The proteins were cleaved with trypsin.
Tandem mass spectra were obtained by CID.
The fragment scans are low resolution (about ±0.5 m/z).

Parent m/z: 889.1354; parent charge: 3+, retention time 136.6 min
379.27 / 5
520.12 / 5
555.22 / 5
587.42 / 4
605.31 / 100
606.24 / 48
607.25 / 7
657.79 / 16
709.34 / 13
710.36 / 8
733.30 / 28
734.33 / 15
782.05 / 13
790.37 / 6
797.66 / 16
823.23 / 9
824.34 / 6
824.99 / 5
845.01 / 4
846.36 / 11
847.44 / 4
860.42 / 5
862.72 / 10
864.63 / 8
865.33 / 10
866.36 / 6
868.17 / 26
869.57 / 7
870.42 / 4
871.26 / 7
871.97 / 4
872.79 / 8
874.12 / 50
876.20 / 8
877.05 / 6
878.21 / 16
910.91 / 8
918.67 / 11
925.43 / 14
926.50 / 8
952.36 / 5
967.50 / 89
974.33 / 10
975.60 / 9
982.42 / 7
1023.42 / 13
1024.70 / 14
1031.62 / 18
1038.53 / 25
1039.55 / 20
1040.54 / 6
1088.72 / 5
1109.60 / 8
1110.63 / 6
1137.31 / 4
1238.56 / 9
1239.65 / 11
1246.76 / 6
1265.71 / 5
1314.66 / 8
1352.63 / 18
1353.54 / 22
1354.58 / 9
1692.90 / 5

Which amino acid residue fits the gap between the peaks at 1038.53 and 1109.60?
Peak-to-peak difference 71.07; matches alanine (A), residue mass 71.04.

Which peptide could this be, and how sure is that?
1. [TMTpro]-VS[Phospho]LLQIAENPELQLQPEGFR: near certain

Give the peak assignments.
{"y3": 379.27, "y5": 605.31, "y5 iso1": 606.24, "y11^2": 657.79, "y6": 733.30, "y6 iso1": 734.33, "b11^2": 790.37, "b12-H3PO4^2": 797.66, "y7": 846.36, "y7 iso1": 847.44, "b13^2": 910.91, "b5": 925.43, "b5 iso1": 926.50, "b14^2": 967.50, "y8": 974.33, "b6": 1038.53, "b6 iso1": 1039.55, "b7": 1109.60, "b7 iso1": 1110.63, "b8": 1238.56, "b9": 1352.63}

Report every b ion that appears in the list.
b5, b6, b7, b8, b9, b11, b13 and b14.

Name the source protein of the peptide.
Kelch domain-containing protein 7A (Klhdc7a, A2APT9), residues 360 to 379.